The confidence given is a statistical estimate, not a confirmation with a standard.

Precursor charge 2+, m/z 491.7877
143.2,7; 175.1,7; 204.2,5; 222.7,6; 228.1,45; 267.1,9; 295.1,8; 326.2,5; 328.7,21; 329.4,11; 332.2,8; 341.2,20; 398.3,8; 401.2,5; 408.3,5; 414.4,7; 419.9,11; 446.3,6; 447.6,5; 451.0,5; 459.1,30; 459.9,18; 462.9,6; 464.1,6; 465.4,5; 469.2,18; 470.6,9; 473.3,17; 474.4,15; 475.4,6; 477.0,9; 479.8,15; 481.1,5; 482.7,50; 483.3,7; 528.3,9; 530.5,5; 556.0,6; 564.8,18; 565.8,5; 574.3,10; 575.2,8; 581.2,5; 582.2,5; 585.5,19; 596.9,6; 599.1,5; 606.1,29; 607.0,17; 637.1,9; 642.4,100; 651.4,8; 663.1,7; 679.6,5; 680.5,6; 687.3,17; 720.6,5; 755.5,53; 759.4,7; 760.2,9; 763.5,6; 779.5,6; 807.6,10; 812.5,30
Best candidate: [+57.0215]-IGIGGPVGAGK
How sure: likely
Also possible: none in contention
Measured neutral mass: 981.561 Da
Fragment ions: a1 143.2 | y2 204.2 | b2 228.1 | y4 332.2 | b3 341.2 | b4 398.3 | y5-NH3 414.4 | p-H2O++ 482.7 | y6 528.3 | y7 585.5 | y8 642.4 | b7 651.4 | y9 755.5 | b9 779.5 | y10 812.5

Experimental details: Sample: Staphylococcus aureus subsp. aureus str. Newman. Conditions of this sample: strain: Newman; material: cells; medium: chemically defined medium without methionine; treatment: methionine addition after methionine deprivation; dose: 10 mM methionine; time: 60 min after methionine addition; method: Orbitrap Elite, label-free. enzyme=trypsin. The technique used to fragment the peptides was CID. Fragment tolerance: 0.5 m/z.